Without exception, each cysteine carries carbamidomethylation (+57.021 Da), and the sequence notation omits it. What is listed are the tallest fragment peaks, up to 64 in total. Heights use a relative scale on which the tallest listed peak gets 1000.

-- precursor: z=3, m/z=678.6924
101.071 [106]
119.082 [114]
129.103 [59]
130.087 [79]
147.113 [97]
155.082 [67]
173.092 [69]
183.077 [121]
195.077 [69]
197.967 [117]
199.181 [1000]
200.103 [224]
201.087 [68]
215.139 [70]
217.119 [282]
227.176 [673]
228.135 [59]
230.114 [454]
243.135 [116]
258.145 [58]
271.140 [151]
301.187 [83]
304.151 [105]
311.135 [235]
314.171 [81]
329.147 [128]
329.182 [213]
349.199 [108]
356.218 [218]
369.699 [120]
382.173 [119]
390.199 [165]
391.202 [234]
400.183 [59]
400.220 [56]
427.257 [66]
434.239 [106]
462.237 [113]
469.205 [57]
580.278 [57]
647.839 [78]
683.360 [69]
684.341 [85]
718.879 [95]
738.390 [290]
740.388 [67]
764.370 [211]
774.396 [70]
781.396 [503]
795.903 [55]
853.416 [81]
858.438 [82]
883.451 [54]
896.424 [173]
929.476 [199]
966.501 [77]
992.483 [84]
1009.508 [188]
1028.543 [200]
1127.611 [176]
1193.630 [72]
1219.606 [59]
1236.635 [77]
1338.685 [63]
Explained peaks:
- y_1 +K, 147.113
- y_5, 684.341
- y_6 +P, 781.396
- y_6^2+, 391.202
- y_7 +D, 896.424
- y_8 +I, 1009.508
- y_11 +GGI, 1236.635
- y_14^2+ +AAT, 740.388
- b_2 +LL, 227.176
- b_3 +E, 356.218
- b_4 +A, 427.257
- y_1-H2O, 129.103
- y_1-NH3, 130.087
- y_2-H2O, 258.145
- y_6-NH3, 764.370
- y_8-NH3, 992.483
- y_11-NH3, 1219.606
- y_15-NH3^2+, 795.903
- a_2, 199.181
- AT-H2O internal, 155.082
- AT internal, 173.092
- EA-H2O internal, 183.077
- AQ internal, 200.103
- EA internal, 201.087
- LE-CO internal, 215.139
- GGI internal, 228.135
- ATG internal, 230.114
- LE internal, 243.135
- AQA internal, 271.140
- EAQ-H2O internal, 311.135
- LEA internal, 314.171
- EAQ internal, 329.147
- TGGI internal, 329.182
- EAQA internal, 400.183
- imm Q, 101.071
Likeliest peptide: LLEAQAATGGIIDPHRN(+0.98)EK (near certain)
Formula: C87H144N26O30 | Theoretical neutral mass: 2033.0542 Da | Mass error: +0.6 ppm | Bond coverage: 10 of 18 | Organism: Homo sapiens | Observed mass: 2033.055 Da | Stretches of unproven order: A6-T8, G9-I11, H15-E18

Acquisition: Derived from Homo sapiens. Sample conditions: material: saliva; clinical group: healthy; fraction: 2. Spectra were acquired by HCD fragmentation.